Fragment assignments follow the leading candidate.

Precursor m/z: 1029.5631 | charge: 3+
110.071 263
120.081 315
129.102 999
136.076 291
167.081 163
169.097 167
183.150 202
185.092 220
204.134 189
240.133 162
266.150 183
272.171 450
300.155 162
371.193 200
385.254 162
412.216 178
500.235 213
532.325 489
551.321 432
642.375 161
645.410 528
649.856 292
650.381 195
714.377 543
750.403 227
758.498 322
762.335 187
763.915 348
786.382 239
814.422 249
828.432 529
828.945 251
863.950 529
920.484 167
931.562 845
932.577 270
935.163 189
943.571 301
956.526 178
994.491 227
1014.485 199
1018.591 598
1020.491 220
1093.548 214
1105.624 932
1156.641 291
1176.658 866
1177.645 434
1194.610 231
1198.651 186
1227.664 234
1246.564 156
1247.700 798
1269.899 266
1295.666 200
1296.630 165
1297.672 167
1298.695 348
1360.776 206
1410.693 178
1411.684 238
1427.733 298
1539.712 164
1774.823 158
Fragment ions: 204.134 (y2); 551.321 (y5); 650.381 (y6); 931.562 (y9); 1018.591 (y10); 1105.624 (y11); 1176.658 (y12); 1247.700 (y13); 1360.776 (y14); 642.375 (b7); 1156.641 (b12); 1227.664 (b13); 1298.695 (b14); 649.856 (b14 2+); 1427.733 (b15); 714.377 (b15 2+); 763.915 (b16 2+); 828.432 (b17 2+); 863.950 (b18 2+); 920.484 (b19 2+); 412.216 (b5-H2O); 129.102 (a2); 167.081 (internal SP-H2O); 185.092 (internal SP); 300.155 (internal AEV); 371.193 (internal AAEV); 120.081 (immonium F)
Peptide: GVSSVVIGTRAEAAEVEAIAASSPLAVSFLGK (99%)
Modified residues: none | Theoretical neutral mass: 3085.6659 Da | Precursor error: +0.5 ppm | Intensity explained: 55% | Backbone bonds with an ion: 16 of 31 | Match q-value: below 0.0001

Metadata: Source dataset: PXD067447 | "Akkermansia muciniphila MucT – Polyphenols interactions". In terms of species, the sample is from Akkermansia muciniphila ATCC BAA-835. Conditions of this sample: strain: MucT (ATCC BAA-835); material: cells; medium: basal medium; treatment: vehicle control; time: 12 h. Proteins were subjected to digestion with trypsin. Fragmentation: HCD; instrument: Orbitrap Exploris 480.